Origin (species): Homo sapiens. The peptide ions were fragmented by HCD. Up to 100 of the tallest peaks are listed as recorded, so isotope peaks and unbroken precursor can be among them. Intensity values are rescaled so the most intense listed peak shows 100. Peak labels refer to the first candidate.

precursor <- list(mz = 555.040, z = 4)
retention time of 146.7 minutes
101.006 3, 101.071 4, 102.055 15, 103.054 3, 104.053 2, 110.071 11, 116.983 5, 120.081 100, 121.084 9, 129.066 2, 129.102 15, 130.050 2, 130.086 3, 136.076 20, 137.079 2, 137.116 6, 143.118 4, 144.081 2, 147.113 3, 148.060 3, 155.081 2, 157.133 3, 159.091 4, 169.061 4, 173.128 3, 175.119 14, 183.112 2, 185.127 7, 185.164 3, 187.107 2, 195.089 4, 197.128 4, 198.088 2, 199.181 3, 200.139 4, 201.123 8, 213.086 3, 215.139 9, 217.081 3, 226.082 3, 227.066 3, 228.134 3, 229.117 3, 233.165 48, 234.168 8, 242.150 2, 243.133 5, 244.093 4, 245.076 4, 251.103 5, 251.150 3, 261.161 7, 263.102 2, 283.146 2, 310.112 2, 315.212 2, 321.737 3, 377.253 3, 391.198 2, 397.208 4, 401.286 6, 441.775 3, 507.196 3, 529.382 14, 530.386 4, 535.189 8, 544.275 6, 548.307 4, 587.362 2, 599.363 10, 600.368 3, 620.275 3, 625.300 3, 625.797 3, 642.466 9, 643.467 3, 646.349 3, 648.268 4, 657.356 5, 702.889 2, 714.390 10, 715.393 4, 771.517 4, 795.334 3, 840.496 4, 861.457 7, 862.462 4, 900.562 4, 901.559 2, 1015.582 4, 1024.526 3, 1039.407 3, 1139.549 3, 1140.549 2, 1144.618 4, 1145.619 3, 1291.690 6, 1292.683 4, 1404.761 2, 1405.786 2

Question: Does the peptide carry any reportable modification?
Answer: Nope.

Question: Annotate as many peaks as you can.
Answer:
m/z 401.286: y3
m/z 529.382: y4
m/z 642.466: y5
m/z 321.737: y5²⁺
m/z 771.517: y6
m/z 900.562: y7
m/z 1015.582: y8
m/z 1144.618: y9
m/z 1291.690: y10
m/z 646.349: y10²⁺
m/z 1404.761: y11
m/z 702.889: y11²⁺
m/z 261.161: b2
m/z 377.253: y6-H2O²⁺
m/z 441.775: y7-H2O²⁺
m/z 795.334: b8-H2O
m/z 233.165: a2
m/z 195.089: int. GH
m/z 215.139: int. IE-CO
m/z 217.081: int. ED-CO
m/z 226.082: int. EGG-H2O
m/z 227.066: int. ED-H2O
m/z 243.133: int. IE
m/z 244.093: int. EGG
m/z 245.076: int. ED
m/z 251.150: int. HL
m/z 310.112: int. DGH
m/z 102.055: imm. E
m/z 110.071: imm. H
m/z 120.081: imm. F
m/z 121.084: imm. F M+1
m/z 234.168: a2 M+1
m/z 530.386: y4 M+1
m/z 643.467: y5 M+1
m/z 901.559: y7 M+1
m/z 1145.619: y9 M+1
m/z 1292.683: y10 M+1

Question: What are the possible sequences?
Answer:
1. FIEGGDGHLFEDEEIKRLL (prob. 99%)